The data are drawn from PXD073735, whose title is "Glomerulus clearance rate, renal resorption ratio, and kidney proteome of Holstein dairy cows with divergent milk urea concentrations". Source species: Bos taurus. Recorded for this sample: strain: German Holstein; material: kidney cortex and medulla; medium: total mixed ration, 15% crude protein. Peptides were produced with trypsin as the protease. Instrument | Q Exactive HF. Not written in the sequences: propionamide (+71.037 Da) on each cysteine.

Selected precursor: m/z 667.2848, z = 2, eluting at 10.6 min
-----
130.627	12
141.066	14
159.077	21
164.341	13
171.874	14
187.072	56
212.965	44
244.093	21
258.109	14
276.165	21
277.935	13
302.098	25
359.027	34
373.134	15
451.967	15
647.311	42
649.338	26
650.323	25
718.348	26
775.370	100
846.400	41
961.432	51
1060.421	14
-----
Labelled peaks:
mz,ion
159.077,a2
187.072,b2
244.093,b3
258.109,int. QE
276.165,y2
302.098,int. GED
373.134,b4
647.311,y5
718.348,y6
775.370,y7
846.400,y8
961.432,y9
Top candidate: GEGEDAGANQETR
Match probability: 99%
Modified residues: none
Calculated monoisotopic mass: 1332.5542 Da
Matched intensity: 66%
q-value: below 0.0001
Taxon: Bos taurus
Precursor neutral mass: 1332.555 Da